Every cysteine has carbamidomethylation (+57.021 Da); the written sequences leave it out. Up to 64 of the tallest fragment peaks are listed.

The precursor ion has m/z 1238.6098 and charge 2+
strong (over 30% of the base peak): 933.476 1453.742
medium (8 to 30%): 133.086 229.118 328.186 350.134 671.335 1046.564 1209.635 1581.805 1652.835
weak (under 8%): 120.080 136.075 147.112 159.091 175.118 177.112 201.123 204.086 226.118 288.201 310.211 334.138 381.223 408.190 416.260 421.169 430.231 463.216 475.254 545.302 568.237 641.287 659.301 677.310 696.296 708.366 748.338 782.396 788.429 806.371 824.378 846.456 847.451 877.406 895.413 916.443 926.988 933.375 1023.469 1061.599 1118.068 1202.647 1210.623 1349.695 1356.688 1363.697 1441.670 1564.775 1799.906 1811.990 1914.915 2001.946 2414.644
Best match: DLVFSDFAQPFYLPQYEQIR (high, 99%)
Monoisotopic mass: 2475.2111 Da
Precursor neutral mass: 2475.205 Da
Order not shown by the fragments: D1-L2, F11-Y12, P14-Q15
Peaks accounted for: y11 = 1453.742; y7 = 933.476; y8 = 1046.564; b3 = 328.186; b2 = 229.118; y13 = 1652.835; y12 = 1581.805; int(FSD) = 350.134; y12-NH3 = 1564.775; b8 = 895.413; immonium F = 120.080; y3 = 416.260; y1 = 175.118; b7 = 824.378; b6 = 677.310; a2 = 201.123; b9 = 1023.469; int(QYE) = 421.169; y7-NH3 = 916.443; y10 = 1356.688; y4 = 545.302; y16 = 2001.946; int(PFY) = 408.190; b6-H2O = 659.301; int(QP) = 226.118; b4 = 475.254; y12-H2O^2 = 782.396; immonium Y = 136.075; b8-H2O = 877.406; y5 = 708.366; int(DFA) = 334.138; y2 = 288.201; b7-H2O = 806.371; y14 = 1799.906; y15 = 1914.915

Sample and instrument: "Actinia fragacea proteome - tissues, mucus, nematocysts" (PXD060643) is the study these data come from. Sampled organism(s): Actinia fragacea. The proteins had been digested by trypsin. Instrument | Q Exactive HF.